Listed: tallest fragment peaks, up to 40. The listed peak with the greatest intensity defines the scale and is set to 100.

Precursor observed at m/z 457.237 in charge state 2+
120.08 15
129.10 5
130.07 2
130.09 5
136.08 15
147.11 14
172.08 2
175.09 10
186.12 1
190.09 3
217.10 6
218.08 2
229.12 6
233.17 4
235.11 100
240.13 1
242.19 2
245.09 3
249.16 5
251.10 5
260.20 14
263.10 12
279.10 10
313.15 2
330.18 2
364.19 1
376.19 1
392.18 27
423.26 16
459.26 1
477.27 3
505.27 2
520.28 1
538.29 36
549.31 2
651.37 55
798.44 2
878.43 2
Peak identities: y1 +K at 147.11, y2 +I at 260.20, y3 +Y at 423.26, y4 +D at 538.29, y5 +I at 651.37, y6 +F at 798.44, b2 +DF at 263.10, b3 +I at 376.19, y1-H2O at 129.10, y1-NH3 at 130.09, y2-H2O at 242.19, y4-H2O at 520.28, b2-H2O at 245.09, a2 at 235.11, int. ID at 229.12, int. DY-CO at 251.10, int. DY at 279.10, int. IDY at 392.18, int. IDYI at 505.27, imm(F) at 120.08, imm(Y) at 136.08
Putative peptide: DFIDYIK
How sure: secure
PTMs: none
Elemental formula: C44H64N8O13
Share of listed intensity explained: 87%
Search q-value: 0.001

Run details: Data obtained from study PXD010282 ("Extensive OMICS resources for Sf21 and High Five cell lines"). Species in the dataset: Spodoptera frugiperda and Trichoplusia ni. Experimental condition: strain: High Five; material: cells; extract: tryptic peptides, high pH reversed-phase prefractionated; method: MaxQuant Andromeda peak list, HCD FTMS. Proteolysis was carried out with trypsin. The peak lists were processed by MaxQuant, which moves fragments of known charge to their 1+ m/z.